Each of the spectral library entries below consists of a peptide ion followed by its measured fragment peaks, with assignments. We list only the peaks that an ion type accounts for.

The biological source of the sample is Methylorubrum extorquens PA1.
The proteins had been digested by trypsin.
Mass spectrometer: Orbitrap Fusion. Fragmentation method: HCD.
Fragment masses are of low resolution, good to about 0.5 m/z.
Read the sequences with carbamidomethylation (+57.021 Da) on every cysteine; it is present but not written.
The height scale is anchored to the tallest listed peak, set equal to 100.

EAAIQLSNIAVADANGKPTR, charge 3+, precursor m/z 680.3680
157.14	7	y1-H2O
173.12	12	a2
175.10	7	y1
183.10	7	b2-H2O
201.08	21	b2
254.12	15	b3-H2O
271.96	35	b3
357.18	11	a4 or b7(2+)
367.23	18	b4-H2O or y11(3+)
373.20	37	y3
495.25	10	b5-H2O
501.36	5	y4
515.04	5	y10(2+)
550.28	16	y11(2+)
606.77	22	y12(2+)
664.14	14	y13(2+)
674.76	12	precursor-H2O(3+)
707.54	100	y14(2+)
743.58	14	y7
763.97	76	y15(2+)
810.31	9	b8-NH3
819.13	44	y16-H2O(2+)
828.14	50	y16(2+)
841.57	5	y8-NH3
858.54	15	y8
884.71	13	y17(2+)
920.10	7	y18(2+)
929.54	33	y9
930.53	8	y9 M+1
1099.67	48	y11
1100.68	9	y11 M+1
1413.90	5	y14
Assignment confidence: 99%

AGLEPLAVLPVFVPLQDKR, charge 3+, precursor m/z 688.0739
120.28	40	imm(F)
129.15	18	b2
175.02	20	y1
242.13	58	b3
303.18	25	y2
371.09	30	b4
656.32	33	y11(2+)
741.93	18	y13(2+)
756.48	75	y6
1002.70	28	y8
1198.73	100	y10
1199.75	89	y10 M+1
Assignment confidence: 99%

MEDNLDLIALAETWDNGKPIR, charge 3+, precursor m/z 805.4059
233.06	44	a2
260.98	31	b2
342.88	15	y6(2+)
385.35	53	y3
386.28	17	y3 M+1
643.94	45	y11(2+)
700.68	16	y12(2+)
736.06	100	y13(2+)
783.73	30	y14-H2O(2+)
792.49	64	y14(2+)
849.42	42	y15(2+)
906.58	62	y16(2+)
985.73	16	y8
1077.52	30	y19(2+)
1086.82	31	y9
1142.18	26	y20(2+)
1286.80	31	y11
1470.97	27	y13
Assignment confidence: 99%

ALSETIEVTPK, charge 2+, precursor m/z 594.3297
129.19	12	y1-H2O
147.05	6	y1
157.18	100	a2
185.19	29	b2
244.11	27	y2 or a3
254.17	7	b3-H2O
272.09	13	b3
345.15	21	y3
383.33	5	b4-H2O
444.34	6	y4
573.37	15	y5
686.60	21	y6
787.59	44	y7
788.41	7	y7 M+1
898.51	4	y8-H2O
916.57	15	y8
985.62	10	y9-H2O
1003.59	44	y9
1004.58	18	y9 M+1
Assignment confidence: 99%

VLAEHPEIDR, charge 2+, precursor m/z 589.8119
110.29	5	imm(H)
175.17	22	y1
185.27	29	a2
213.20	24	b2
284.20	13	b3
383.69	42	y6(2+)
413.12	9	b4
448.20	11	y7(2+)
483.93	47	y8(2+)
532.34	11	y4
550.50	12	b5
551.59	6	b5 M+1
629.34	100	y5
630.26	31	y5 M+1
766.53	21	y6
776.42	5	b7
889.52	11	b8
895.55	22	y7
966.61	47	y8
967.70	16	y8 M+1
Assignment confidence: 99%